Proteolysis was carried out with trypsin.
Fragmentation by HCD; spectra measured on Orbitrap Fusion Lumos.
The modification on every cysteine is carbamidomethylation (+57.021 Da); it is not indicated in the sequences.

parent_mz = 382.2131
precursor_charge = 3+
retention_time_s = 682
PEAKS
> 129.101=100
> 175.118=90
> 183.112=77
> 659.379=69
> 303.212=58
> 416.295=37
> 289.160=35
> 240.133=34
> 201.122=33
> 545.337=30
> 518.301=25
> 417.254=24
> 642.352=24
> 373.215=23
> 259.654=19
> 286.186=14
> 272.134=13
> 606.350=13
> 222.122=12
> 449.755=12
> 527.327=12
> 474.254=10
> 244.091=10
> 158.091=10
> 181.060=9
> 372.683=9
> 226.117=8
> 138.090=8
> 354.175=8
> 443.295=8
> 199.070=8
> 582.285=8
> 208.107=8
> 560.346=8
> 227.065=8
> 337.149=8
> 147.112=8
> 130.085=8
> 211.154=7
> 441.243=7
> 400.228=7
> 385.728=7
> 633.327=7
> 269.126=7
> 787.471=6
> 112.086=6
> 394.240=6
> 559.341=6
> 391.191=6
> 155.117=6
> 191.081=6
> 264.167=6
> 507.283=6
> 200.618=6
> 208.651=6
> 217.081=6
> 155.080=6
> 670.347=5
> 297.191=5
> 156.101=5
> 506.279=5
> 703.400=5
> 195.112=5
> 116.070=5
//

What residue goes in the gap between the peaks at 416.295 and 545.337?
Peak-to-peak difference 129.042; matches glutamate (E), residue mass 129.043.

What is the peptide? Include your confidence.
- EVEKNEIKR: 0.99

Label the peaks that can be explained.
112.086 = imm(R-NH3); 158.091 = y1-NH3; 175.118 = y1; 201.122 = a2; 208.651 = y3^2; 244.091 = NE internal; 264.167 = y4-H2O^2; 286.186 = y2-NH3; 303.212 = y2; 385.728 = y6-NH3^2; 394.240 = y6^2; 416.295 = y3; 449.755 = y7-H2O^2; 527.327 = y4-H2O; 545.337 = y4; 582.285 = b5-H2O; 642.352 = y5-NH3; 659.379 = y5; 787.471 = y6

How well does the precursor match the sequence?
Error in ppm: -6.4 (calculated m/z 382.2155).

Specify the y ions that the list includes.
y1, y2, y3, y4, y5 and y6.